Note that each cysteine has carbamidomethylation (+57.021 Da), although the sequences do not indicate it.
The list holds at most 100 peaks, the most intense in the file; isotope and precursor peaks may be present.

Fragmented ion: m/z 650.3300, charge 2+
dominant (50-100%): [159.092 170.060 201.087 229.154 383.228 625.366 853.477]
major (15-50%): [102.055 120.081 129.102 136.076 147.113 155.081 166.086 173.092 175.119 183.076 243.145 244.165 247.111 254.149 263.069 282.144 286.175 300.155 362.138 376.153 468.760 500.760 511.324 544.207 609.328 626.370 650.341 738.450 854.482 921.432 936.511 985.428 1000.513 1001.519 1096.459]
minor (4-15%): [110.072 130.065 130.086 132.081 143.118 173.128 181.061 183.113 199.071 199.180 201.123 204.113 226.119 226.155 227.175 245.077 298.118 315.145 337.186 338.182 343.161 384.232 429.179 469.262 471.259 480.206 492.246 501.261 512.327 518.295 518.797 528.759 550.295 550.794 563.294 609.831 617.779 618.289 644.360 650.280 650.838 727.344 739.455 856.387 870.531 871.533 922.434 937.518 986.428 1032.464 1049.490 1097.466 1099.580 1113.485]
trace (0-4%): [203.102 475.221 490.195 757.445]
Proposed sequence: EAVM[+15.9949]DINKPGPL
Confidence: very likely, 90%
Modified residues: oxidation on M4
Calculated monoisotopic mass: 1298.6540 Da
Mass error: -6.6 ppm
Cleavages seen: 9 of 11
Source protein: Vitamin K-dependent protein S (PROS1, P07225)
Labelled peaks:
- 229.154: y2 +PL
- 286.175: y3 +G
- 383.228: y4 +P
- 511.324: y5 +K
- 625.366: y6 +N
- 738.450: y7 +I
- 853.477: y8 +D
- 1000.513: y9 +M[+15.9949]
- 500.760: y9^2+
- 1099.580: y10 +V
- 550.295: y10^2+
- 201.087: b2 +EA
- 300.155: b3 +V
- 936.511: y9-CH4SO
- 468.760: y9-CH4SO^2+
- 492.246: y9-NH3^2+
- 518.295: y10-CH4SO^2+
- 183.076: b2-H2O
- 282.144: b3-H2O
- 429.179: b4-H2O
- 544.207: b5-H2O
- 102.055: a1
- 173.092: a2
- 155.081: internal PG
- 226.155: internal KP
- 243.145: internal NK
- 247.111: internal VM[+15.9949]
- 263.069: internal M[+15.9949]D
- 343.161: internal DIN
- 362.138: internal VM[+15.9949]D
- 376.153: internal M[+15.9949]DI
- 471.259: internal DINK
- 475.221: internal VM[+15.9949]DI
- 490.195: internal M[+15.9949]DIN
- 384.232: y4 isotope
- 469.262: y9-CH4SO^2+ isotope
- 501.261: y9^2+ isotope
- 512.327: y5 isotope
- 518.797: y10-CH4SO^2+ isotope
- 550.794: y10^2+ isotope
- 626.370: y6 isotope
- 739.455: y7 isotope
- 854.482: y8 isotope
- 937.518: y9-CH4SO isotope
- 1001.519: y9 isotope

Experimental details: The sample derives from Homo sapiens. Sample conditions: extract: depleted plasma, basic reversed-phase peptide fraction; fraction: 3. Fragmentation by HCD.